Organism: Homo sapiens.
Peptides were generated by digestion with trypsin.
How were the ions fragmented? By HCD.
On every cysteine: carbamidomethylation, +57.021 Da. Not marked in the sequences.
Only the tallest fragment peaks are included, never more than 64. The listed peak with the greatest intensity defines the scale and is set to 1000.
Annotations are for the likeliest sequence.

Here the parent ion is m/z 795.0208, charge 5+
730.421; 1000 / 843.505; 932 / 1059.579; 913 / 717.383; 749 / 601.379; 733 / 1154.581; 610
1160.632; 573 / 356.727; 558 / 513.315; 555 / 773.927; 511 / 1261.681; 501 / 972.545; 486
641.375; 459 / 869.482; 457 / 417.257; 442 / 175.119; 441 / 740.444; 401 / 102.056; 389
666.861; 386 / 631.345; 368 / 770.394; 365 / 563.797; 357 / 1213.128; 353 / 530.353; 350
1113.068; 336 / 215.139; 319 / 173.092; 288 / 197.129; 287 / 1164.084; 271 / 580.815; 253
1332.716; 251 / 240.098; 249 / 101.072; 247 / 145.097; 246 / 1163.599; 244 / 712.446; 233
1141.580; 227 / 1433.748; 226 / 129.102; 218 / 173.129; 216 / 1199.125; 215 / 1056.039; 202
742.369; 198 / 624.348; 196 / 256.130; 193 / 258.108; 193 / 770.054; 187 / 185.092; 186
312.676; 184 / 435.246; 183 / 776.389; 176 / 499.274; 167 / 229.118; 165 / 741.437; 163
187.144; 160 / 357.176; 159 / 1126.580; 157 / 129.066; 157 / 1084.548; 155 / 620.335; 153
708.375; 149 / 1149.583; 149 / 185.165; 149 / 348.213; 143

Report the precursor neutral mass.
Taking the proton mass 1.00728 off the m/z and then multiplying by 5 gives 3970.068 Da.

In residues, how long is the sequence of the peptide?
35 residues.

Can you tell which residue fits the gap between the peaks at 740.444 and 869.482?
It works out to 129.038, which fits glutamate (E) (residue mass 129.043).

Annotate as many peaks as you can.
175.119: y1 +R
417.257: y3 +NK
601.379: y5 +AI
730.421: y6 +E
843.505: y7 +L
972.545: y8 +E
1059.579: y9 +S
1160.632: y10 +T
580.815: y10^2
1261.681: y11 +T
631.345: y11^2
1332.716: y12 +A
666.861: y12^2
1433.748: y13 +T
717.383: y13^2
773.927: y14^2 +L
513.315: b4
641.375: b5 +Q
740.444: b6 +V
869.482: b7 +E
435.246: b7^2
499.274: b8^2 +Q
1126.580: b9 +E
563.797: b9^2
620.335: b10^2 +L
1056.039: b17^2
1084.548: b18^2 +G
1113.068: b19^2 +G
742.369: b19^3
1163.599: b20^2 +T
1213.128: b21^2 +V
708.375: y13-18^2
624.348: b5-17
312.676: b5-17^2
1154.581: b20-18^2
712.446: a6
145.097: int(TA-28)
173.092: int(TA)
187.144: int(LT-28)
197.129: int(LT-18)
215.139: int(LT)
229.118: int(LD)
240.098: int(EQ-18)
258.108: int(EQ)
357.176: int(LDQ)
101.072: immonium Q
102.056: immonium E

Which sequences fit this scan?
KRLDQVEQELNELRETEGGTVLTATTSELEAINKR
Conf.: 99%

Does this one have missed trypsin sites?
4: after K1, R2, R14 and K34.

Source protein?
Structural maintenance of chromosomes protein 3 (SMC3, Q9UQE7), residues 838 to 872.

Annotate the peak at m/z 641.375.
At m/z 641.375 the ion is b5, which denotes the first 5 residues (KRLDQ), charge 1+.